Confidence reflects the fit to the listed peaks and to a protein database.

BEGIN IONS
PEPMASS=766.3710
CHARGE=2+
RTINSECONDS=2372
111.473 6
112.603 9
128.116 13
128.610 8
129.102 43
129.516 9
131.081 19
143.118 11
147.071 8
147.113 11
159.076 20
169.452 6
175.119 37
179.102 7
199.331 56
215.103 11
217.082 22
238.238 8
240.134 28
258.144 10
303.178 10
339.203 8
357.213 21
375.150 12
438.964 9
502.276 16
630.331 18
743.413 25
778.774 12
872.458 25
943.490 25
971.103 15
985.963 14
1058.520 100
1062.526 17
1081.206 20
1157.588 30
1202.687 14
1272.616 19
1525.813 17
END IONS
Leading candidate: SATDVDAELQQAQR
Posterior probability: 0.99
Modifications: none | Chemical formula: C61H102N20O26 | Calculated monoisotopic mass: 1530.7274 Da | Mass error: +0.0 ppm | Backbone bonds with an ion: 11 of 13 | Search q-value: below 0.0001 | Residues the ladder does not order: S1-A2, Q11-A12
What each peak is: 131.081 is a2, 159.076 is b2, 175.119 is y1, 215.103 is internal DV, 217.082 is internal TD, 303.178 is y2, 375.150 is b4, 502.276 is y4, 630.331 is y5, 743.413 is y6, 872.458 is y7, 943.490 is y8, 1058.520 is y9, 1157.588 is y10, 1272.616 is y11

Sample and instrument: Sample source (organism): Schistosoma mansoni. Conditions of this sample: material: esophageal fragment of adult worm; time: adult, 45 days after mouse infection. Cleaved with trypsin. Instrument | Q Exactive HF.